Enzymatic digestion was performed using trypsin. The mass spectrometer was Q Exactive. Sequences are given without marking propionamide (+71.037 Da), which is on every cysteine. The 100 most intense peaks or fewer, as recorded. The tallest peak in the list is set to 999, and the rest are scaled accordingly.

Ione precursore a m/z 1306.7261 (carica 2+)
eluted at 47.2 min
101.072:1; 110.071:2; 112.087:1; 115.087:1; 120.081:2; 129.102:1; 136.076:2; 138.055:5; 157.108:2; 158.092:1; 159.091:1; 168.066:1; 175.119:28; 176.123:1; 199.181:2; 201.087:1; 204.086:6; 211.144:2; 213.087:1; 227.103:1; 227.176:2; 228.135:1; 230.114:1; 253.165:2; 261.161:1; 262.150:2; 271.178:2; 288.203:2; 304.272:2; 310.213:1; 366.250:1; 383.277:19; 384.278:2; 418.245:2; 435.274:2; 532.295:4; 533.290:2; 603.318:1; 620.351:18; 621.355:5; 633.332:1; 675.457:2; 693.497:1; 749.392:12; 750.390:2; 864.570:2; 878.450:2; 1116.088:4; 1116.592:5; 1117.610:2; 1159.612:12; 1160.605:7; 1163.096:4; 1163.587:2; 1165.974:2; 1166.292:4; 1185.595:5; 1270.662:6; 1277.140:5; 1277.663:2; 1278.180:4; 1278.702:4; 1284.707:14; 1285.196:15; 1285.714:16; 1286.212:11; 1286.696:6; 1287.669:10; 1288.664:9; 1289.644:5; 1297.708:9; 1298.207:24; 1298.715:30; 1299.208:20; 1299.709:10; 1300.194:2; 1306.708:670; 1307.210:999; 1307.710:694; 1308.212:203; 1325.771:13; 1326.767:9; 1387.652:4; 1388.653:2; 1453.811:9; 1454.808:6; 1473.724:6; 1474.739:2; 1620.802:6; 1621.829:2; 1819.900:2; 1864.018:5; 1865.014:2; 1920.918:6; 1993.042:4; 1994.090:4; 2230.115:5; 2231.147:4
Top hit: ILRPLVTAQFGEQPALEEANFIR (90%)
Share of listed intensity explained: 95%
Backbone bonds with an ion: 15 of 22
Residues the ladder does not order: P4-V6, G11-E12, P14-L16, A19-N20
Matched peaks: 101.072 Q immonium, 112.087 R-NH3 immonium, 120.081 F immonium, 157.108 y1-H2O, 158.092 y1-NH3, 175.119 y1, 176.123 y1 isotope, 199.181 a2, 201.087 int EA, 211.144 int PL, 227.176 b2, 261.161 int FI, 271.178 y2-NH3, 288.203 y2, 310.213 int PLV, 366.250 b3-NH3, 383.277 b3, 384.278 b3 isotope, 418.245 y3-NH3, 435.274 y3, 532.295 y4-NH3, 603.318 y5-NH3, 620.351 y5, 621.355 y5 isotope, 675.457 b6-NH3, 749.392 y6, 750.390 y6 isotope, 864.570 b8, 878.450 y7, 1159.612 y10, 1163.096 b21 2+, 1270.662 y11-NH3, 1287.669 y11, 1288.664 y11 isotope, 1297.708 parent-H2O 2+, 1298.207 parent-NH3 2+, 1298.715 parent-NH3 2+ isotope, 1299.208 parent-NH3 2+ 2nd isotope, 1299.709 parent-NH3 2+ 3rd isotope, 1306.708 parent 2+, 1307.210 parent 2+ isotope, 1307.710 parent 2+ 2nd isotope, 1308.212 parent 2+ 3rd isotope, 1325.771 b12, 1326.767 b12 isotope, 1453.811 b13, 1454.808 b13 isotope, 1473.724 y13, 1474.739 y13 isotope, 1620.802 y14, 1819.900 y16, 1864.018 b17, 1865.014 b17 isotope, 1920.918 y17, 1993.042 b18, 2230.115 y20